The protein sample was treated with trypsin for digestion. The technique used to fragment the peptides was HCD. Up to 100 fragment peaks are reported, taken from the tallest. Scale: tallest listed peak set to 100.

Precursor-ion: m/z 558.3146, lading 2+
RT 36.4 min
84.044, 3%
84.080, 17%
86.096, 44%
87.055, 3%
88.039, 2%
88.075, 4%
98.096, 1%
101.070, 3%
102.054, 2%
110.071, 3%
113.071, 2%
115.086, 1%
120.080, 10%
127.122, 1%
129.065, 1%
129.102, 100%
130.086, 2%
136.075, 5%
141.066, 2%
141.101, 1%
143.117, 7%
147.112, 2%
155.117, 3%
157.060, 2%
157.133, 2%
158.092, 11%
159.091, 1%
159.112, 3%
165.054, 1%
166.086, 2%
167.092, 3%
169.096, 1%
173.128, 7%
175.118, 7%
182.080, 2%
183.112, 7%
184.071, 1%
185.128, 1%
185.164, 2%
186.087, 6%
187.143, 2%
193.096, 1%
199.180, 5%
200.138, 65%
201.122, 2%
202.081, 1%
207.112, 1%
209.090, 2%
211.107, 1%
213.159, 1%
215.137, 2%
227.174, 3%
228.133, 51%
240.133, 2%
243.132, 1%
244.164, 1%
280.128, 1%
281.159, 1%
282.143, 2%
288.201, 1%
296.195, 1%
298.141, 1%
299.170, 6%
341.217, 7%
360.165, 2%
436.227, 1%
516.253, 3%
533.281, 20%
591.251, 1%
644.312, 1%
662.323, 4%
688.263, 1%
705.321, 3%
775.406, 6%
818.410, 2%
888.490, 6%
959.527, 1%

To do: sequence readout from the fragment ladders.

The precursor at m/z 558.3146 with charge 2+ has a neutral mass of 1114.615 Da.

y series, C-terminal residue first, counted from water plus a proton (19.018):
y1 175.118: +156.100 = R
y 436.227: +261.109 = maybe F + N; order not shown
y 533.281: +97.054 = P
y 662.323: +129.042 = E
y 775.406: +113.083 = L/I
y 888.490: +113.084 = L/I
y 959.527: +71.037 = A
Interval from the last y ion to the full peptide (MH+): 156.09 = V with the terminal +57.02

b series from the N-terminal end, starting value H+ (1.007):
b2 228.133: +227.126 = maybe A + R, or L/I + N, or Q + V; order not shown
b3 341.217: +113.084 = L/I

Reading, N- to C-terminus: [+57.0215]-VALLEP[gap 261.109]R (unresolved stretches are given as masses). Each L may be isoleucine.

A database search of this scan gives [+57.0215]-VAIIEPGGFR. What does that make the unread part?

Gap 261.109 -> GGF (261.111)
Calculated mass 1114.613 Da; observed 1114.615 Da.

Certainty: strong, 85%
Identified fragments:
imm. E-H2O 84.04
imm. L/I 86.10
imm. E 102.05
imm. F 120.08
a1 129.10
int. AI-CO 157.13
y1-NH3 158.09
y1 175.12
int. AI 185.13
int. II-CO 199.18
a2 200.14
int. IE-CO 215.14
int. II 227.17
b2 228.13
int. IE 243.13
b3 341.22
y4 436.23
y5-NH3 516.25
y5 533.28
y6-H2O 644.31
y6 662.32
y7 775.41
y8 888.49
y9 959.53